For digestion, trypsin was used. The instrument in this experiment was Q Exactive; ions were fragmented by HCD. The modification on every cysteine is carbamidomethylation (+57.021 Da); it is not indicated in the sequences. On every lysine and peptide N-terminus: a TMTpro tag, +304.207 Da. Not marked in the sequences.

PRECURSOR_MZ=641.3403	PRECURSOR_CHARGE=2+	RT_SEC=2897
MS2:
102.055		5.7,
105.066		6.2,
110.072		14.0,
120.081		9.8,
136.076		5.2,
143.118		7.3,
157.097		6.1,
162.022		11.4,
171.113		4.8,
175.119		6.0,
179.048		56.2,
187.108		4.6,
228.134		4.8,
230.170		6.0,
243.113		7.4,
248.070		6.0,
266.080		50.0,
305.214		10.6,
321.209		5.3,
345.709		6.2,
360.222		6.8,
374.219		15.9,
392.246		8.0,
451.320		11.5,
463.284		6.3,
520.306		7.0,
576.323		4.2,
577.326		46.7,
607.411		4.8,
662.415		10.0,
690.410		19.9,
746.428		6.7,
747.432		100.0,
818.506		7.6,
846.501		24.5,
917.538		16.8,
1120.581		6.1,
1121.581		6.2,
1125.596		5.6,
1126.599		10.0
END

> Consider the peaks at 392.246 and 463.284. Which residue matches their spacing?
A residue mass of 71.037, that of alanine (A), matches the observed gap of 71.038.

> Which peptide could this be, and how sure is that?
SAGGIGVAVSC
Assignment confidence: 0.99

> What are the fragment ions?
ion	m/z
GI-CO internal	143.118
GV internal	157.097
GI internal	171.113
y_1	179.048
VS internal	187.108
GGI internal	228.134
y_2-H2O	248.070
y_2	266.080
whole tag	305.214
b_1	392.246
b_2	463.284
b_3	520.306
b_4	577.326
a_5	662.415
b_5	690.410
b_6	747.432
a_7	818.506
b_7	846.501
b_8	917.538

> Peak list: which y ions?
y1 and y2.

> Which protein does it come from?
Ribonucleoside-diphosphate reductase large subunit (RRM1, P23921), residues 244 to 254.

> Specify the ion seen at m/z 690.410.
The peak at m/z 690.410 comes from b_5, that is, the first 5 residues (SAGGI), charge 1+.

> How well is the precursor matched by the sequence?
m/z calculated: 641.3432. Resulting error: -4.6 ppm.